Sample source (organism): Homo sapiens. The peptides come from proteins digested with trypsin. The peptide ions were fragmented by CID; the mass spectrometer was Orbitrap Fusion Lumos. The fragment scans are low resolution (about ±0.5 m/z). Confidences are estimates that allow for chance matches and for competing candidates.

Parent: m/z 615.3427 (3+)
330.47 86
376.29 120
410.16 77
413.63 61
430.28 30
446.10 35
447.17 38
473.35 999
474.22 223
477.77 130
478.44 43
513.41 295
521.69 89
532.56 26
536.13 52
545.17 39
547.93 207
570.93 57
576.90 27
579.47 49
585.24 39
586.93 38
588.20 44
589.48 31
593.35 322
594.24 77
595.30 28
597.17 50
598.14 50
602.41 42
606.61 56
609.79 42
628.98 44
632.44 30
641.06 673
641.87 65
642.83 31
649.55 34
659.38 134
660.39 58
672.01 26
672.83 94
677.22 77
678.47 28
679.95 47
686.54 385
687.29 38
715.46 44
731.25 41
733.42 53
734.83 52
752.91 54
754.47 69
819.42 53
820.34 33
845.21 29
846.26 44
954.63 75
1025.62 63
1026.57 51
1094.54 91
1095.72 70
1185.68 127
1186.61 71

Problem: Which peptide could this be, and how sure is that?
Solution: (tmt)-SLPLNAEAC(cam)WPK(tmt) (0.99)

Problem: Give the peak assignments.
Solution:
473.35 → y2
686.54 → b10 2+
593.35 → b9 2+
513.41 → b8 2+
474.22 → y2 isotope
659.38 → y3
477.77 → b7 2+
1185.68 → b9
376.29 → y1
330.47 → y3 2+
954.63 → b7
754.47 → b5
1025.62 → b8
660.39 → y3 isotope
819.42 → y4
1026.57 → b8 isotope
820.34 → y4 isotope
430.28 → b2

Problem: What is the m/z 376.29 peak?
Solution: m/z 376.29 represents y1, namely the last residue (K), charge 1+.

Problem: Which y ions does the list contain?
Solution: y1, y2, y3 and y4.